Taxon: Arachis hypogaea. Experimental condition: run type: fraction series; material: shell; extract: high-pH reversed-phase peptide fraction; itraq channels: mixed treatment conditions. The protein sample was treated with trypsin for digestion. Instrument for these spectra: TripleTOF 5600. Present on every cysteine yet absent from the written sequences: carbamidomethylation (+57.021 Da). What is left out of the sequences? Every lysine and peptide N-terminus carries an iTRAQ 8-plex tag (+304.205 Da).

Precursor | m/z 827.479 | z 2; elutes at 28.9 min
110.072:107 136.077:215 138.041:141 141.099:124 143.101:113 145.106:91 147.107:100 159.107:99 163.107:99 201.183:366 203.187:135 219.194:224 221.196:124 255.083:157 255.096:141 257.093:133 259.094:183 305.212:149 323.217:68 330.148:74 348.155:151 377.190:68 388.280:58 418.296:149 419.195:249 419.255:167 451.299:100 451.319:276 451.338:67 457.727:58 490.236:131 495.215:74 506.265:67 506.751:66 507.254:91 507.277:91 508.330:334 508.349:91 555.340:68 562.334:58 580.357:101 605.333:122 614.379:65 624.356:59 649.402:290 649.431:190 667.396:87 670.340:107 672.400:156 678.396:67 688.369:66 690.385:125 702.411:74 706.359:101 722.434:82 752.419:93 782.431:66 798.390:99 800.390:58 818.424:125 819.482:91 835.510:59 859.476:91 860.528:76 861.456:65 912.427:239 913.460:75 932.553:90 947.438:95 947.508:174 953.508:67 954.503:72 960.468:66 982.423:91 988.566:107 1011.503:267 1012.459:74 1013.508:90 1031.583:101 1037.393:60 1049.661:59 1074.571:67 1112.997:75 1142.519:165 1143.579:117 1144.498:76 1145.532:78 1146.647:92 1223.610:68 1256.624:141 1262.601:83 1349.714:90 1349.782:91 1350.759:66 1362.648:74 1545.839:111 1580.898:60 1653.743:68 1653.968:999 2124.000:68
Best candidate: NWTLIVDGK (prob. 70%) / another sequence or form (prob. 30%)
Interpreted peaks:
305.21 → intact tag
419.26 → b1+
451.32 → y1+
508.35 → y2+
605.33 → b2+
678.40 → a3+
688.37 → b3-H2O+
722.43 → y4+
819.48 → b4+
835.51 → y5+
932.55 → b5+
1049.66 → y7+
1146.65 → b7+